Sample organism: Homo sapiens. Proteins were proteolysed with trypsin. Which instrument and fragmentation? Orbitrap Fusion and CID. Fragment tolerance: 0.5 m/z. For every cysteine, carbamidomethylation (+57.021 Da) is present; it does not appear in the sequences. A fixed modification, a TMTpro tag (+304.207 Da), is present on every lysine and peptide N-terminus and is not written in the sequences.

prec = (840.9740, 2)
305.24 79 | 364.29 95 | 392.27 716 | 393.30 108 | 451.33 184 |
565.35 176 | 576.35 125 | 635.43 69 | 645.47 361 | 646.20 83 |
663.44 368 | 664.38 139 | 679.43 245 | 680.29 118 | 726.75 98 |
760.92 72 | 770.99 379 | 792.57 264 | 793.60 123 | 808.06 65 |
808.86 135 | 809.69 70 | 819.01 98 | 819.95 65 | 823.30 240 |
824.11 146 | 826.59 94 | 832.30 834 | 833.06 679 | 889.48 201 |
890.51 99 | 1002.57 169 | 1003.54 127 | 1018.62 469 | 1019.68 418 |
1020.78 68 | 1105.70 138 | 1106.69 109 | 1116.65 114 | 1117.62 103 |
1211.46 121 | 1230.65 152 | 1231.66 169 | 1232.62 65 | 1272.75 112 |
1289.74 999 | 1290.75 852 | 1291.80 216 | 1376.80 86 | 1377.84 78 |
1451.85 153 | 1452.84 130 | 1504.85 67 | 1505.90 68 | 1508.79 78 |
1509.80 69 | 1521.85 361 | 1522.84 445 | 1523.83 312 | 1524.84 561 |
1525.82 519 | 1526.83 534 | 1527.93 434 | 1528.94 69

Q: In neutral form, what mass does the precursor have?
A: Mass (neutral) 1679.933 Da, computed as (m/z − 1.00728) × 2.

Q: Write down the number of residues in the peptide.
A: 10 amino acid residues.

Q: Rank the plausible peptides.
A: SPSSPELNNK [near certain, 99%]

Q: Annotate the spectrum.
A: y1 +K 451.33; y2 +N 565.35; y3 +N 679.43; y4 +L 792.57; y6 +PE 1018.62; y7 +S 1105.70; y9 +PS 1289.74; b1 +S 392.27; b3 +PS 576.35; b4 +S 663.44; b6 +PE 889.48; b7 +L 1002.57; b8 +N 1116.65; b9 +N 1230.65; y9-NH3 1272.75; a1 364.29; a4 635.43; y9²⁺ or b4-H2O 645.47; parent-H2O²⁺ 832.30; b1 iso1 393.30; b4 iso1 664.38; y3 iso1 680.29; y4 iso1 793.60; b6 iso1 890.51; b7 iso1 1003.54; y7 iso1 1106.69; y9 iso1 1290.75

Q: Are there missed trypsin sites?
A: None present.

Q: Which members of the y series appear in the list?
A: y1, y2, y3, y4, y6, y7 and y9.

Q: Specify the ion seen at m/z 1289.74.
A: m/z 1289.74 corresponds to y9, i.e. the last 9 residues (PSSPELNNK), charge 1+.